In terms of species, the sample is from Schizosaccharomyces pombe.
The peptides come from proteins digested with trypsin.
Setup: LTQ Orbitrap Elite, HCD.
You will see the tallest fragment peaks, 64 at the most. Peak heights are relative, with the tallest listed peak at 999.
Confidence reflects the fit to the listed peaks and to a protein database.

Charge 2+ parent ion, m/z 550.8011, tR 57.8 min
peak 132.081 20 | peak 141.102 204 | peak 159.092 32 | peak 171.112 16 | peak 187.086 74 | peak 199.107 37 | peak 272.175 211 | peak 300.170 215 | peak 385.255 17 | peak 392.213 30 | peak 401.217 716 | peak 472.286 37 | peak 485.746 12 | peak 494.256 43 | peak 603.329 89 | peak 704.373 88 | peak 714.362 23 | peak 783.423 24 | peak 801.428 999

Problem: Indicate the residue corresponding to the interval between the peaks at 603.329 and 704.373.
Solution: The gap comes to 101.044. The residue that fits is threonine (T), residue mass 101.048.

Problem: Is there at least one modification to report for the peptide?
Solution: No, nothing to report.

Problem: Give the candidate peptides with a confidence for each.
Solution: LWPTMSPLR (secure, 99%)

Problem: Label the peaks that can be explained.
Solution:
imm. W: 159.09
internal PT-CO: 171.11
internal PT: 199.11
a2: 272.18
b2: 300.17
y3: 385.26
y7-H2O++: 392.21
y7++: 401.22
y4: 472.29
y8-NH3++: 485.75
y8++: 494.26
y5: 603.33
y6: 704.37
y7-H2O: 783.42
y7: 801.43

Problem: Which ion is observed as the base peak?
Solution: m/z 801.428 is due to y7, that is, the last 7 residues (PTMSPLR), charge 1+.